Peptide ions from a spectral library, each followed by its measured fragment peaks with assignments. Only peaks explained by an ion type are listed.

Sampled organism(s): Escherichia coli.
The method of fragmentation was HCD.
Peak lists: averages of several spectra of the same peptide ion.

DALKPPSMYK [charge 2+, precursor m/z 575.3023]
```text
129.102 (1000) y1-H2O
84.081 (549) immonium K-NH3
86.097 (490) immonium L/I
136.076 (475) immonium Y
147.113 (234) y1
722.354 (217) y6
187.071 (199) b2
130.086 (156) y1-NH3
159.076 (101) a2
169.061 (89) b2-H2O
104.053 (53) immonium M
413.183 (51) internal PPSM
625.300 (46) y5
282.144 (42) b3-H2O
310.176 (36) y2
101.107 (27) immonium K
```
Confidence in the match: 99%

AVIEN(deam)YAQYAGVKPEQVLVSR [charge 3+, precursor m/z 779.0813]
```text
927.526 (1000) y8
171.113 (765) b2
1026.526 (492) y18++
962.006 (459) y17++
822.957 (444) y15++
1055.621 (425) y9
243.134 (418) internal IE
1211.711 (404) y11
1083.069 (370) y19++
215.139 (318) internal IE-CO
1282.748 (317) y12
175.119 (283) y1
904.490 (271) y16++
284.197 (254) b3
1445.812 (206) y13
262.151 (114) y2
200.103 (109) internal AQ
474.304 (99) y4
701.431 (98) y6
235.107 (90) internal YA
```
Confidence in the match: 99%